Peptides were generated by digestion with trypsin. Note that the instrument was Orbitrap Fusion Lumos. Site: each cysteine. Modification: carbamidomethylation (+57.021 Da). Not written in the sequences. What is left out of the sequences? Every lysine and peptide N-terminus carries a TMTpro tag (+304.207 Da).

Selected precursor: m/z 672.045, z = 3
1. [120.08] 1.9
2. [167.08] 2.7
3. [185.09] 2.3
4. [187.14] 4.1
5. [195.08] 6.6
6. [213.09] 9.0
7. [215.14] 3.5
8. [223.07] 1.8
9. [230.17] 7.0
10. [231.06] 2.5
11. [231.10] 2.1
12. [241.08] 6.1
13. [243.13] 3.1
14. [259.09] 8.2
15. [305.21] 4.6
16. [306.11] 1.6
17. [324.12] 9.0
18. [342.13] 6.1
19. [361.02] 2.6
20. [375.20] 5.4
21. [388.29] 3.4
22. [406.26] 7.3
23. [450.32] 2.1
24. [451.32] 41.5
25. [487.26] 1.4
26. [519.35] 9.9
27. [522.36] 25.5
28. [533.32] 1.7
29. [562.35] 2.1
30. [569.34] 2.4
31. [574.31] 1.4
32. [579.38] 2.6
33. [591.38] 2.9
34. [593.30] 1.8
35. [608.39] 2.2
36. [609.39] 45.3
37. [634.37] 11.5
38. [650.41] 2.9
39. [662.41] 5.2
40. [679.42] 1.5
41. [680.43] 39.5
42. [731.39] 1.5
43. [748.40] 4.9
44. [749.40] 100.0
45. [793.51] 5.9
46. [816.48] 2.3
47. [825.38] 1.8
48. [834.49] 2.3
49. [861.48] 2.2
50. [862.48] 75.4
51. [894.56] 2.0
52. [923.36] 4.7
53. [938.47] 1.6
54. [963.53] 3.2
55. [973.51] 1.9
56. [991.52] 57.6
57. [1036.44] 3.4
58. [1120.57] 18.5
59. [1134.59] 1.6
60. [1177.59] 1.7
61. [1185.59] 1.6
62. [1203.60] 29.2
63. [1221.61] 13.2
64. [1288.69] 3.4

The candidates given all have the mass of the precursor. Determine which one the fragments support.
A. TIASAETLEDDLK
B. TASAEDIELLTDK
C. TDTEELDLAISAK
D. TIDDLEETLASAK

D; TIDDLEETLASAK.

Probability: 99%
Ion assignments: 749.40 b4+, 862.48 b5+, 991.52 b6+, 609.39 y3+, 451.32 y1+, 680.43 y4+, 1203.60 b8-H2O+, 522.36 y2+, 1120.57 b7+, 1221.61 b8+, 634.37 b3+, 519.35 b2+, 213.09 int. ET-H2O, 259.09 int. EE, 406.26 b1+, 241.08 int. EE-H2O, 793.51 y5+, 662.41 y4-H2O+, 748.40 y11++, 305.21 cleaved tag, 187.14 int. TL-CO, 215.14 int. TL, 963.53 a6+, 243.13 int. LE, 591.38 y3-H2O+, 231.06 int. DD, 834.49 a5+, 231.10 int. ET, 894.56 y6+, 973.51 b6-H2O+, 731.39 b4-H2O+